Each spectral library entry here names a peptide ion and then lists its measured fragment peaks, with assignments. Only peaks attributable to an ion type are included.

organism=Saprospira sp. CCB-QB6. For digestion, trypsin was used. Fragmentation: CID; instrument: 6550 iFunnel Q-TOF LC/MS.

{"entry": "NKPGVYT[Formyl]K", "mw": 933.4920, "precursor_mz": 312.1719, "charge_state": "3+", "ions": [[70.064,25,"P immonium"],[72.081,100,"V immonium"],[84.080,21,"K-NH3 immonium"],[101.106,6,"K immonium"],[129.101,23,"y1-H2O"],[136.075,87,"Y immonium"],[147.112,11,"y1"],[155.081,9,"int(PG)"],[220.114,26,"y3²⁺"],[226.154,14,"int(KP)"],[240.133,22,"b5-NH3²⁺"],[243.147,34,"b2"],[258.142,30,"y2-H2O"],[276.155,21,"y2"],[293.111,14,"int(YT[Formyl])"],[380.194,15,"b4-NH3"],[397.216,12,"b4"],[439.220,17,"y3"],[692.358,2,"y6"]]}
Chance of being right: 90%